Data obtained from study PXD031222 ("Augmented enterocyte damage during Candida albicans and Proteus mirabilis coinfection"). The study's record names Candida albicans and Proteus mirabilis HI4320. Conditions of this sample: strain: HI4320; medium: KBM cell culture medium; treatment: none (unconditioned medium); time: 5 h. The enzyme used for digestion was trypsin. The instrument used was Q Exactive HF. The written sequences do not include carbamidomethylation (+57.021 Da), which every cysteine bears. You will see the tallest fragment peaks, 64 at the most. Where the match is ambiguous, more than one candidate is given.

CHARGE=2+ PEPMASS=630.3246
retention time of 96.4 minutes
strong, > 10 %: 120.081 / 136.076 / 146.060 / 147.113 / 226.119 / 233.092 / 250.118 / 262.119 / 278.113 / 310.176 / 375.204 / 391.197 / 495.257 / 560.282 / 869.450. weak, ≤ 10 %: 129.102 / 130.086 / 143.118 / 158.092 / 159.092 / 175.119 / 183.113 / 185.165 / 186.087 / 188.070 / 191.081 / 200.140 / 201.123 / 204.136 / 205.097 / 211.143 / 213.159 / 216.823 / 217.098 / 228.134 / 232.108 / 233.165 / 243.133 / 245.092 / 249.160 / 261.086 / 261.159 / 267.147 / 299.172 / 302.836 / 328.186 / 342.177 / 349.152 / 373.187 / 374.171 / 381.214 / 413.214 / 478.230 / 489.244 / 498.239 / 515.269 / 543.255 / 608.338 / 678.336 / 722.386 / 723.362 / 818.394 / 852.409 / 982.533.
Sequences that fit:
* NYIFNINAYK | 99%
Mods: none; Monoisotopic mass: 1258.6346 Da; Explained intensity: 71%; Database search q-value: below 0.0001; Protein match: Glycosyl transferase (PMI3191, B4F147); Location: 49-58; Precursor neutral mass: 1258.635 Da
Matched peaks: 147.113 is y1, 310.176 is y2, 381.214 is y3, 495.257 is y4, 608.338 is y5, 722.386 is y6, 869.450 is y7, 982.533 is y8, 278.113 is b2, 391.197 is b3, 129.102 is y1-18, 130.086 is y1-17, 478.230 is y4-17, 261.086 is b2-17, 373.187 is b3-18, 374.171 is b3-17, 250.118 is a2, 158.092 is int. NA-28, 186.087 is int. NA, 200.140 is int. NI-28, 228.134 is int. NI, 233.165 is int. IF-28, 261.159 is int. IF, 262.119 is int. FN, 299.172 is int. INA, 342.177 is int. NIN, 349.152 is int. NAY, 375.204 is int. IFN, 413.214 is int. NINA, 489.244 is int. FNIN, 120.081 is imm. F, 136.076 is imm. Y